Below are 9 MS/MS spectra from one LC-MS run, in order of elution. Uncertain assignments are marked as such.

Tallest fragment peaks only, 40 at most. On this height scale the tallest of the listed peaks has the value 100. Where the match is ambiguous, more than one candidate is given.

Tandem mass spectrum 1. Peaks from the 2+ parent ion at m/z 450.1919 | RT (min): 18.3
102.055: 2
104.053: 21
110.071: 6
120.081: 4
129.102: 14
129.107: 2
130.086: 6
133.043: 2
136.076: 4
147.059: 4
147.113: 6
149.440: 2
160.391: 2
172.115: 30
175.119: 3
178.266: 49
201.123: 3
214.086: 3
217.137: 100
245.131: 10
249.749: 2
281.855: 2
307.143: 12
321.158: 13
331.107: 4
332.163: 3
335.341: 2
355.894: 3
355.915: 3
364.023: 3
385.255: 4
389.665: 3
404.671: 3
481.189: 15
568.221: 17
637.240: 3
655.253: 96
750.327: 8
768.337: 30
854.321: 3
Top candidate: MLSSC[Carbamidomethyl]C[Propionamide]K, 90%
Modifications: carbamidomethylation on C5 and propionamide on C6 | Protein match: Syntaxin-binding protein 1 (STXBP1, A0A096P203) | Residues the ladder does not order: none
Ion assignments: 147.113 = y1; 321.158 = y2; 481.189 = y3; 568.221 = y4; 655.253 = y5; 768.337 = y6; 245.131 = b2; 332.163 = b3; 129.102 = y1-H2O; 130.086 = y1-NH3; 637.240 = y5-H2O; 750.327 = y6-H2O; 217.137 = a2; 201.123 = int LS; 104.053 = imm(M); 133.043 = imm(C(cam))

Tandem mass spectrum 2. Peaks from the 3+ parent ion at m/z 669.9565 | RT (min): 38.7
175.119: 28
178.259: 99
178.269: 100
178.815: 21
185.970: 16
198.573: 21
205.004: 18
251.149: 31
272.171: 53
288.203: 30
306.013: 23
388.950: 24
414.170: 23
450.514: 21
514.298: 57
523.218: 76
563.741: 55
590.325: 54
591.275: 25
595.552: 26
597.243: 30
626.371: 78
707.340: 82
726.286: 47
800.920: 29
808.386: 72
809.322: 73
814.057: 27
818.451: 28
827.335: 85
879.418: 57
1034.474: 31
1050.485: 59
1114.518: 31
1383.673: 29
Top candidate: no confident match

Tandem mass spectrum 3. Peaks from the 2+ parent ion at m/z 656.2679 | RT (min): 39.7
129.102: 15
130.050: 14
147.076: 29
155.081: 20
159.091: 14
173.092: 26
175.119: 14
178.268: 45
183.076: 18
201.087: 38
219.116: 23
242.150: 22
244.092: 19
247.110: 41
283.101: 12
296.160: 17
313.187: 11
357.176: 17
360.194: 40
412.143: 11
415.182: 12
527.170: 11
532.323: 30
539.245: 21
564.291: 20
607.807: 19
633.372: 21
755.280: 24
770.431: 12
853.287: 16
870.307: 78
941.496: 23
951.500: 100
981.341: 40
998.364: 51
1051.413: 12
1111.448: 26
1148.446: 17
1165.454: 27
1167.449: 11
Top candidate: EALQDVEDENQ, carrying a sodium ion in place of a proton (+21.982 Da) at an undetermined site, 90%
Protein match: 14-3-3 protein epsilon (YWHAE, A0A096P296)
Ion assignments: 147.076 = y1; 527.170 = y4; 755.280 = y6; 870.307 = y7; 998.364 = y8; 1111.448 = y9; 201.087 = b2; 1051.413 = b9; 1165.454 = b10; 130.050 = y1-NH3; 244.092 = y2-NH3; 853.287 = y7-NH3; 981.341 = y8-NH3; 183.076 = b2-H2O; 296.160 = b3-H2O; 539.245 = b5-H2O; 173.092 = a2; 242.150 = int LQ; 313.187 = int ALQ; 357.176 = int LQD

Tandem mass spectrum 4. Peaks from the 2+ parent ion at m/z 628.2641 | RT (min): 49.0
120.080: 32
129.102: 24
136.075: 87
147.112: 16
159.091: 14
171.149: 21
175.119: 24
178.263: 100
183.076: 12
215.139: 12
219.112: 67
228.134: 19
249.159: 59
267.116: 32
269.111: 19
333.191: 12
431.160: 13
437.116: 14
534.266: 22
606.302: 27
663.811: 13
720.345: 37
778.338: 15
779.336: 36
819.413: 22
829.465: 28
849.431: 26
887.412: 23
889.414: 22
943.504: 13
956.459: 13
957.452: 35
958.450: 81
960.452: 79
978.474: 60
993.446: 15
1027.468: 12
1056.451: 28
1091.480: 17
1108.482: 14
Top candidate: M[Oxidation]DC[Propionamide]VWSNWK, 75% or another sequence or form, 25%
Ion assignments: 147.112 = y1; 333.191 = y2; 534.266 = y4; 720.345 = y5; 819.413 = y6; 1108.482 = y8; 437.116 = b3; 129.102 = y1-H2O; 159.091 = imm(W)

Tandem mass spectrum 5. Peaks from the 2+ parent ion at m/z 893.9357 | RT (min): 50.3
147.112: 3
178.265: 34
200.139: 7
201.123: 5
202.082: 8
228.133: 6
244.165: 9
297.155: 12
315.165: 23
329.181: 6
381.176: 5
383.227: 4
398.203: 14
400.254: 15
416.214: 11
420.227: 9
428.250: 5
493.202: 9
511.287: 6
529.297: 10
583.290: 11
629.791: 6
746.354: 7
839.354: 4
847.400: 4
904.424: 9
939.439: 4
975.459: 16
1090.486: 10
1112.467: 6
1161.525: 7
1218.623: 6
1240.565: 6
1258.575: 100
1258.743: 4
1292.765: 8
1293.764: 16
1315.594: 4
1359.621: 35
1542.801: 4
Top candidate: ISNITPADAGTYYC[Propionamide]VK, 75% or another sequence or form, 25%
Ion assignments: 147.112 = y1; 420.227 = y3; 583.290 = y4; 746.354 = y5; 847.400 = y6; 904.424 = y7; 975.459 = y8; 1090.486 = y9; 1161.525 = y10; 1258.575 = y11; 629.791 = y11^2; 1359.621 = y12; 201.123 = b2; 315.165 = b3; 428.250 = b4; 529.297 = b5; 1240.565 = y11-H2O; 297.155 = b3-H2O; 511.287 = b5-H2O; 400.254 = a4; 200.139 = int NI-CO; 202.082 = int SN; 228.133 = int NI; 329.181 = int NIT; 383.227 = int ITPA; 416.214 = int SNIT

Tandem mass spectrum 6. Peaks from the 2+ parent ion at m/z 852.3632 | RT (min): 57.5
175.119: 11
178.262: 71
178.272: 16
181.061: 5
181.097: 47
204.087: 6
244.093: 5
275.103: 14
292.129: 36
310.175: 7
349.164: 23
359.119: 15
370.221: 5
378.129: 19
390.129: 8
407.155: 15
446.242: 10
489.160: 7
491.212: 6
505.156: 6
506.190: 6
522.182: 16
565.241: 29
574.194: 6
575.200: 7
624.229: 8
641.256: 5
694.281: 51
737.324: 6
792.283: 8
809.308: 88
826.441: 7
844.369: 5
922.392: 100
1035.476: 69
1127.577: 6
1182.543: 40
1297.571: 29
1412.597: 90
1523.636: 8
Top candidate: YQDDFLLDESEC[Propionamide]R, 90%
Modifications: propionamide on C12 | Protein match: Serine/threonine-protein kinase DCLK1 (DCLK1, A0A2I3MD97) | Residues the ladder does not order: Y1-Q2, S10-E11
Ion assignments: 175.119 = y1; 349.164 = y2; 565.241 = y4; 694.281 = y5; 809.308 = y6; 922.392 = y7; 1035.476 = y8; 1182.543 = y9; 1297.571 = y10; 1412.597 = y11; 292.129 = b2; 407.155 = b3; 522.182 = b4; 792.283 = y6-NH3; 1523.636 = y12-NH3; 275.103 = b2-NH3; 390.129 = b3-NH3; 505.156 = b4-NH3; 244.093 = int QD; 359.119 = int QDD; 378.129 = int DDF; 491.212 = int DDFL; 506.190 = int QDDF

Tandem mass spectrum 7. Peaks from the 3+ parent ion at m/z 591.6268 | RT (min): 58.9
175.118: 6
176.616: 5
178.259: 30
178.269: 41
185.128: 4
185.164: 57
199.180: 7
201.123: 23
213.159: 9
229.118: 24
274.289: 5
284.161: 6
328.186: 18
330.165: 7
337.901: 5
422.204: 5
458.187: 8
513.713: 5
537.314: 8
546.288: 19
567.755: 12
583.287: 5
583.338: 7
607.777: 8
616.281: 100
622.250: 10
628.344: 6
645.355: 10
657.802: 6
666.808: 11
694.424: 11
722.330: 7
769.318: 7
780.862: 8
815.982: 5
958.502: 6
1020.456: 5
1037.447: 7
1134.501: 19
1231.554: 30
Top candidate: VIDLTPPWEHYC[Propionamide]TK, 75% or another sequence or form, 25%
Ion assignments: 422.204 = y3; 722.330 = y5; 1037.447 = y7; 1134.501 = y8; 567.755 = y8^2; 1231.554 = y9; 616.281 = y9^2; 666.808 = y10^2; 780.862 = y12^2; 213.159 = b2; 328.186 = b3; 657.802 = y10-H2O^2; 185.164 = a2; 201.123 = int ID-CO; 229.118 = int ID; 330.165 = int DLT

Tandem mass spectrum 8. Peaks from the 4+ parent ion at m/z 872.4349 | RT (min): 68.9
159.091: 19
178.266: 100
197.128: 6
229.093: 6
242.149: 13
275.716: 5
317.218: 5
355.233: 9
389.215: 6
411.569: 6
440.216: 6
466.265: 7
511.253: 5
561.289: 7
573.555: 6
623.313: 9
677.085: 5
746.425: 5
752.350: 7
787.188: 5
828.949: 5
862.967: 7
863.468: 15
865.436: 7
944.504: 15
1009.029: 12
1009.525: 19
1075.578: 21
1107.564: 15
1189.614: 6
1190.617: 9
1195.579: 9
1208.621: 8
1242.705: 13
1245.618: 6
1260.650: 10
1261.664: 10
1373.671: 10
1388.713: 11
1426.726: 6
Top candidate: WSGPLSLQEVDEQPQ[Deamidated]HPLHVTYAGAALDELGK, 50% or WSGPLSLQEVDEQ[Deamidated]PQHPLHVTYAGAALDELGK, 25% or WSGPLSLQ[Deamidated]EVDEQPQHPLHVTYAGAALDELGK, 5% or another sequence or form, 20%
Ion assignments under the best match: 317.218 = y3; 561.289 = y5; 944.504 = y10; 1107.564 = y11; 1208.621 = y12; 1009.525 = y19^2; 1195.579 = y22^2; 1373.671 = y25^2; 1190.617 = y12-H2O; 1426.726 = y14-H2O; 159.091 = imm(W)

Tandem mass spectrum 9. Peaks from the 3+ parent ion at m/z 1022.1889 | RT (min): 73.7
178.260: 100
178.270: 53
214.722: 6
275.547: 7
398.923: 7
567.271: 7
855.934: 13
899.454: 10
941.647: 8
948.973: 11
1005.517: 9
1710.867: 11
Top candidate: VELSEQQLQLWPSDVDK[Carbamidomethyl]LSPTDNLPR, 30% or another sequence or form, 70%
Ion assignments: 899.454 = y8; 1710.867 = y15; 855.934 = y15^2; 948.973 = y16^2; 1005.517 = y17^2

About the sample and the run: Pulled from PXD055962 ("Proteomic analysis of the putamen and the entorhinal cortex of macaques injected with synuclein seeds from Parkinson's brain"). Putamen and entorhinal cortex patches lysed in RIPA; 5 µg protein short SDS-PAGE, in-gel trypsin digestion, peptide extraction; label-free LC-MS/MS on Orbitrap Fusion Lumos. Sample conditions: organism: Papio (baboon). The proteins had been digested by trypsin. Recorded with HCD fragmentation (instrument: Orbitrap Fusion Lumos).